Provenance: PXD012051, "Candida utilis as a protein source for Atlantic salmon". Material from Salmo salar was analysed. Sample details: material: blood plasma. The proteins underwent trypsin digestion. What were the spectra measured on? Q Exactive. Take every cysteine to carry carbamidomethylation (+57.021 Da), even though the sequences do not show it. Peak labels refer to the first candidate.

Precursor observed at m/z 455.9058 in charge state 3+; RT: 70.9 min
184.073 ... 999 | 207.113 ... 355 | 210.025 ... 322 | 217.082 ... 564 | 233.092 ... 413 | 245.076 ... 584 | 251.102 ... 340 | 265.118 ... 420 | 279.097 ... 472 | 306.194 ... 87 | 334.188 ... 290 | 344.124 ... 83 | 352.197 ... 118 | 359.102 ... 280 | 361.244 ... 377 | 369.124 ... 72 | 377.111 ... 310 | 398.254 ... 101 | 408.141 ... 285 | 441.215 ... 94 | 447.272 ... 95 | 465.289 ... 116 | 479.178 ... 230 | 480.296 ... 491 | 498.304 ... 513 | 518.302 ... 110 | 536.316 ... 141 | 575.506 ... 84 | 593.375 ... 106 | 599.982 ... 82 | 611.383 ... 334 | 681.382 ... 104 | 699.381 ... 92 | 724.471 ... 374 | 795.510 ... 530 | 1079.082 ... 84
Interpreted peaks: y3 +TIK = 361.244; y4 +H = 498.304; y5 +I = 611.383; y5++ = 306.194; y6 +L = 724.471; y7 +A = 795.510; y7++ = 398.254; b2 +YD = 279.097; b3 +E = 408.141; y4-H2O = 480.296; y5-H2O = 593.375; a2 = 251.102; IHT-H2O internal = 334.188; IHT internal = 352.197; DEYA internal = 479.178
Putative peptide: YDEYALIHTIK
Estimated confidence: firm
Runners-up: none
Monoisotopic mass: 1364.6976 Da | Intensity explained: 46% | Bond coverage: 7 of 10 | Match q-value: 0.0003 | Protein's organism: Salmo salar | Observed mass: 1364.696 Da | Residues whose order the peaks leave open: Y1-D2, T9-K11